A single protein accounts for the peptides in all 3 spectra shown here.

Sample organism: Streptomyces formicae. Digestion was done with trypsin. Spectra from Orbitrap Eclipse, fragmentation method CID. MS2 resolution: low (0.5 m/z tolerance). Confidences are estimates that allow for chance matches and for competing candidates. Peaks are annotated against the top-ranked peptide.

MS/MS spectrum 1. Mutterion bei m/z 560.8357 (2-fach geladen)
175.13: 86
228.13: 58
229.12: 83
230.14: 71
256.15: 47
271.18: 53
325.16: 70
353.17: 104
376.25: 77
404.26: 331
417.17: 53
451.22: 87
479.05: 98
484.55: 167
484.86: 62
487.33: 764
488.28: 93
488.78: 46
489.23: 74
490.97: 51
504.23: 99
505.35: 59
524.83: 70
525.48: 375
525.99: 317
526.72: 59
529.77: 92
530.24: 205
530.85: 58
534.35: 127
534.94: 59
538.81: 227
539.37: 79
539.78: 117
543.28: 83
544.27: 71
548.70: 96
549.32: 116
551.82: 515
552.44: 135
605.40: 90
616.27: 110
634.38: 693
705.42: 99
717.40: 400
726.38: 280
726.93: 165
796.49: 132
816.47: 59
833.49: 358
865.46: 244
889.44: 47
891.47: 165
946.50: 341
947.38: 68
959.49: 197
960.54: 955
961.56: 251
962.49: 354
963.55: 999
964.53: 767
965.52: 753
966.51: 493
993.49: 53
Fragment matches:
175.13: y1 +R
487.33: y4 +AQI
717.40: y6 +TE
404.26: b1 +(+304.21)-V
505.35: b2 +T
634.38: b3 +E
705.42: b4 +A
833.49: b5 +Q
946.50: b6 +I
271.18: y2-NH3
816.47: b5-NH3
376.25: a1
616.27: y5 or b3-H2O
551.82: p-H2O++
488.28: y4 isotope
947.38: b6 isotope
Candidates:
- (+304.21)-VTEAQIR (prob. 99%)

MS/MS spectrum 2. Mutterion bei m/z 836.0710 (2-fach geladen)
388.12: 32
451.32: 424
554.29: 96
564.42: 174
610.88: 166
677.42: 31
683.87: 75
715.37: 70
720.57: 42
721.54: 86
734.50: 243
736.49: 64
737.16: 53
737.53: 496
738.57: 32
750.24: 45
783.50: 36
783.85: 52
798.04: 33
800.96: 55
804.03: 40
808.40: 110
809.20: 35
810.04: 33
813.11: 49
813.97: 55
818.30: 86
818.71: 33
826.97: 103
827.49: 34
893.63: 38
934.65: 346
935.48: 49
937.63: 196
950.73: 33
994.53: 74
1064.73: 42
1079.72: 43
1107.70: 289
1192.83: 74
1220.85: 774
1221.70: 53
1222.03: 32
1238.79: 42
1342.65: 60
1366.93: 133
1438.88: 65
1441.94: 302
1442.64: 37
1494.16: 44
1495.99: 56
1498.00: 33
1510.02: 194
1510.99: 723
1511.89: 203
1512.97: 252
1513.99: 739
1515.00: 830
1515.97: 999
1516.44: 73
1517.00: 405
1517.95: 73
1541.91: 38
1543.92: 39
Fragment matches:
451.32: y1 +K(+304.21)
564.42: y2 +I
677.42: y3 +L
734.50: y4 +G
934.65: y6 +VT
737.53: b1 +(+304.21)-K(+304.21)
937.63: b3 +VT
994.53: b4 +G
1107.70: b5 +L
554.29: b5++
1220.85: b6 +I
610.88: b6++
1079.72: a5
1192.83: a6
826.97: p-H2O++
738.57: b1 isotope
935.48: y6 isotope
1221.70: b6 isotope
Candidates:
- (+304.21)-K(+304.21)VTGLIK(+304.21) (prob. 98%)

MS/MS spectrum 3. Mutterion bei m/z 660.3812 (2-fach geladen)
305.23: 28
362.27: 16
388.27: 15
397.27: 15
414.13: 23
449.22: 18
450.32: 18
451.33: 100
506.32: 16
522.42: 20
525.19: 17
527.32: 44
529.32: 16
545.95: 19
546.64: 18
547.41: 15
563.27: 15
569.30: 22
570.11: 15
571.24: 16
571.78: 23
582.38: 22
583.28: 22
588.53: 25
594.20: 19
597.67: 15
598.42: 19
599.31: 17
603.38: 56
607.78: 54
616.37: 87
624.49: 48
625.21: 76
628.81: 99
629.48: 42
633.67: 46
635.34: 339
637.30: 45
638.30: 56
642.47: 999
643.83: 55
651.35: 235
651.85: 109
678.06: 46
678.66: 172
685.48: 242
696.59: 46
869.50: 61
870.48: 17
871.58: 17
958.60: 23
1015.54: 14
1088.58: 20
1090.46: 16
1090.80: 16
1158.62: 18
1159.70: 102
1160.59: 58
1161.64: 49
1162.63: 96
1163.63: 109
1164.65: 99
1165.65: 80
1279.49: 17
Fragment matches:
451.33: y1 +K(+304.21)
588.53: y2 +H
685.48: y3 +P
958.60: y6 +SGE
635.34: b4
869.50: b6 +PH
651.35: p-H2O++
870.48: b6 isotope
Candidates:
- (+304.21)-GSGEPHK(+304.21) (prob. 99%)

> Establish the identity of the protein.
Large ribosomal subunit protein uL11 (rplK, A0A291QE01).

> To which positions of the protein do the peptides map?
KVTGLIK (7-13), GSGEPHK (91-97), VTEAQIR (103-109).

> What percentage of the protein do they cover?
They account for 21 of the protein's 144 residues (15%).